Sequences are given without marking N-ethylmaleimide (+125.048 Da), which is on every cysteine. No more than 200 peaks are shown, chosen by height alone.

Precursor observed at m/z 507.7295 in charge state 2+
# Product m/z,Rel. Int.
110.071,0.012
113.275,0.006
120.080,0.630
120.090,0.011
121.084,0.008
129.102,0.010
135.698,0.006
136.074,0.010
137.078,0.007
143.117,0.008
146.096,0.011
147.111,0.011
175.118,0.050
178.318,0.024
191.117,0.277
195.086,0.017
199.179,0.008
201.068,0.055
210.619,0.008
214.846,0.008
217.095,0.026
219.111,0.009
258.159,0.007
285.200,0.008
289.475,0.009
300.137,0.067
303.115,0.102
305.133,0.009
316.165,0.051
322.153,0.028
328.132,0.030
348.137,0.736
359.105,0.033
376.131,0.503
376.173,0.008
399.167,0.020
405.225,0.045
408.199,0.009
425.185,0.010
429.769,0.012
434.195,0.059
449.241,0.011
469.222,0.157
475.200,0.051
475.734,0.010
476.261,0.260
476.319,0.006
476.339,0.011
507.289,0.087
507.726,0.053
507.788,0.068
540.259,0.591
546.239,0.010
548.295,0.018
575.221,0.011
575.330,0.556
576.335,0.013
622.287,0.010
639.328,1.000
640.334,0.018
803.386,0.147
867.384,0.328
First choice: FCVAFM[Oxidation]R
ID confidence: high, 99%
Formula: C46H67N11O11S2 | Calculated mass: 1013.4463 Da | Error: -1.8 ppm | Bond coverage: 6 of 6 | Residues the ladder does not order: none
Matched peaks: y1 175.118; y2 322.153; y3 469.222; y4 540.259; y5 639.328; y6 867.384; y6++ 434.195; b2 376.131; b3 475.200; b4 546.239; y3-CH4SO 405.225; y4-CH4SO 476.261; y5-CH4SO 575.330; y6-CH4SO 803.386; a2 348.137; prec++ 507.726; int(AF-CO) 191.117; int(AF) 219.111; int(CV-CO) 300.137; int(CV) 328.132; int(CVA) 399.167; immonium F 120.080; immonium F 13C 121.084; y5-CH4SO 13C 576.335; y5 13C 640.334

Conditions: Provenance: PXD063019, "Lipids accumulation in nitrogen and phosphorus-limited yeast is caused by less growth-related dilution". Species listed for the study: Yarrowia lipolytica and Rhodotorula toruloides. Conditions of this sample: strain: IFO0880; material: cells; method: label-free data-dependent acquisition, Orbitrap Fusion Lumos. Digestion was done with trypsin. The fragmentation method was HCD.